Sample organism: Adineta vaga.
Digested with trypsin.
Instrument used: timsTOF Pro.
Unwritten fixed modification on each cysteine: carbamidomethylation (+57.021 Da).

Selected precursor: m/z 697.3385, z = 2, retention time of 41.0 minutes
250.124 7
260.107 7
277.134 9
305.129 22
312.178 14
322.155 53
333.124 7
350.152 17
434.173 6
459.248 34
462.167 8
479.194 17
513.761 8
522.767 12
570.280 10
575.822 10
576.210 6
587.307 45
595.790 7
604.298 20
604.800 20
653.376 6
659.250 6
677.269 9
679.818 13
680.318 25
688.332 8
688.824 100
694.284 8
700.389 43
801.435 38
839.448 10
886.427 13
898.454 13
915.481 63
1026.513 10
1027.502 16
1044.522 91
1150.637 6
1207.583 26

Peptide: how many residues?
10 residues long.

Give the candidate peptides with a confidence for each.
WYENTLQFHR
Chance of being right: 0.99
Alternative assignments: nothing close

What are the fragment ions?
y2 312.178
a2 322.155
b2 350.152
y3 459.248
b3 479.194
y8-H2O++ 513.761
y8++ 522.767
y4-NH3 570.280
b4-NH3 576.210
y4 587.307
y9-NH3++ 595.790
y9++ 604.298
y9++ iso1 604.800
precursor-H2O++ 688.332
precursor-NH3++ 688.824
b5 694.284
y5 700.389
y6 801.435
y7-NH3 898.454
y7 915.481
y8-H2O 1026.513
y8-NH3 1027.502
y8 1044.522
y9 1207.583

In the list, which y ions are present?
y2, y3, y4, y5, y6, y7, y8 and y9.